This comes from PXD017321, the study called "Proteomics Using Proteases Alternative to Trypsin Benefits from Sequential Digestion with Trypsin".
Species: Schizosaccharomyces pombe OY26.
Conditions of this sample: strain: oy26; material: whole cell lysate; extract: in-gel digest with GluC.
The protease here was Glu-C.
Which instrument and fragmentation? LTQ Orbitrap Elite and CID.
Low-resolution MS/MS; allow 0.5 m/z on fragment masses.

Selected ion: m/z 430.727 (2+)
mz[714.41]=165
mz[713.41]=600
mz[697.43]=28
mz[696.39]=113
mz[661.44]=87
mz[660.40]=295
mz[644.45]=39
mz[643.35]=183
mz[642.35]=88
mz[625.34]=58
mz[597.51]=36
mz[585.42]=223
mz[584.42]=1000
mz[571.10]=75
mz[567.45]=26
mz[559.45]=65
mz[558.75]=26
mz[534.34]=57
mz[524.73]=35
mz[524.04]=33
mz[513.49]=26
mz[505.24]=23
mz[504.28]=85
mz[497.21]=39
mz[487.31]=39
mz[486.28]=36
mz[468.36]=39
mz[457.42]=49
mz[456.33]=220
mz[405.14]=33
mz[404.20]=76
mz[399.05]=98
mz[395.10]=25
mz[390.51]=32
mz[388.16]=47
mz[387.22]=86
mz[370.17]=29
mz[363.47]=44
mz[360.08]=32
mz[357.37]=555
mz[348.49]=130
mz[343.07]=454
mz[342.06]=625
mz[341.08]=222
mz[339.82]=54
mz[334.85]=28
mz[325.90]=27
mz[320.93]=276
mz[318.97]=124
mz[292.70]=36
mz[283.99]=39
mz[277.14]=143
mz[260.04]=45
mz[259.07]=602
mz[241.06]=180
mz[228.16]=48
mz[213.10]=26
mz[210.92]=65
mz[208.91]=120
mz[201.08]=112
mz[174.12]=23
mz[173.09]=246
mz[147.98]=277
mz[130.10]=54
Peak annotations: y1 at 147.98 | y2 at 277.14 | y4 at 504.28 | y5 at 660.40 | b2 at 201.08 | b4 at 456.33 | b5 at 584.42 | b6 at 713.41 | y1-H2O at 130.10 | y4-H2O at 486.28 | y4-NH3 at 487.31 | y5-H2O at 642.35 | y5-NH3 at 643.35 | b5-NH3 at 567.45 | b6-NH3 at 696.39 | a2 at 173.09 | b3 or b6++ at 357.37 | y3-H2O or y6++ at 387.22 | b4 isotope at 457.42 | y4 isotope at 505.24 | b5 isotope at 585.42 | y5-NH3 isotope at 644.45 | y5 isotope at 661.44 | b6-NH3 isotope at 697.43 | b6 isotope at 714.41
Possible peptides: {"SLRVQEE": "99%"}
PTMs: none
Calculated mass: 859.4399 Da
Cleavages seen: 5 of 6
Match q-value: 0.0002
Source protein: Eukaryotic translation initiation factor 3 subunit A (tif32, O74760)
Location: 601-607
Protein's organism: Schizosaccharomyces pombe
Precursor neutral mass: 859.439 Da